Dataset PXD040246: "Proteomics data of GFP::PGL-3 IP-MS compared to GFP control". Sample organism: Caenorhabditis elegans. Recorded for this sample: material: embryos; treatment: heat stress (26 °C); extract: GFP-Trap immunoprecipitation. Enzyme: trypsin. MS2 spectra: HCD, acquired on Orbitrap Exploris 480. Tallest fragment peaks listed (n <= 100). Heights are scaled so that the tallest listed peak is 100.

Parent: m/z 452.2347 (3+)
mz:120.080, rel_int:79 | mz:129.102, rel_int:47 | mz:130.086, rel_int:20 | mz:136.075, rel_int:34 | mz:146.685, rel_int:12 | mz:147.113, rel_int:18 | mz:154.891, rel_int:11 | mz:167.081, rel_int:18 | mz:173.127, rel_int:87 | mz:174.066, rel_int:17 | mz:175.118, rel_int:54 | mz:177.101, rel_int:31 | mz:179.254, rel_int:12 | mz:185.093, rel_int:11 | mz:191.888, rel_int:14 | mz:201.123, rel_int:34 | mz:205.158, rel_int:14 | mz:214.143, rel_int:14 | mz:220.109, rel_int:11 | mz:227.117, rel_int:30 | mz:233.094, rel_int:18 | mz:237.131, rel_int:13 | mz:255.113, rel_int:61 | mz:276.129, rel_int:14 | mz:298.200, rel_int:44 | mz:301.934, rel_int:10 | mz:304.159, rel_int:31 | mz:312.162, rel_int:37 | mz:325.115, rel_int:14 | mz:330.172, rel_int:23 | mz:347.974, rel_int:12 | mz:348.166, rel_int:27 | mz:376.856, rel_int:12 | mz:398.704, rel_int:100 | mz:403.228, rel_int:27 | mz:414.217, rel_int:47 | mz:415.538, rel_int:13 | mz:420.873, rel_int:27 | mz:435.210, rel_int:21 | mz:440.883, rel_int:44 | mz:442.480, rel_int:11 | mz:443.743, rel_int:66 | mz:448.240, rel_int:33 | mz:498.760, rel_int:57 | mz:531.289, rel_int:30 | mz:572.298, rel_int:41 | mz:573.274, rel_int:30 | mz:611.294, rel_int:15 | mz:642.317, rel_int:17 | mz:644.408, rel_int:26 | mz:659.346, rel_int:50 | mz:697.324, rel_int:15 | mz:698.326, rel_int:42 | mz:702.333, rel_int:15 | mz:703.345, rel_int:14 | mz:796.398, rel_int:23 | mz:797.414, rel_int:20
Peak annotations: y(1) +R 175.12 | y(2) +E 304.16 | y(3) +V 403.23 | y(4) +Q 531.29 | y(5) +Q 659.35 | y(5)^2 330.17 | y(6) +H 796.40 | y(6)^2 398.70 | y(7)^2 +V 448.24 | y(8)^2 +T 498.76 | y(9)^2 +F 572.30 | y(10)^3 +P 414.22 | y(5)-NH3 642.32 | imm. F 120.08
Rank 1: NPFTVHQQVER
Reliability: firm, 99%
Modifications: none
Calculated monoisotopic mass: 1353.6789 Da
Explained intensity: 37%
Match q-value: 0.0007
Protein match: SH3 domain-containing protein (cdap-2, Q6A573)
Protein positions: 29-39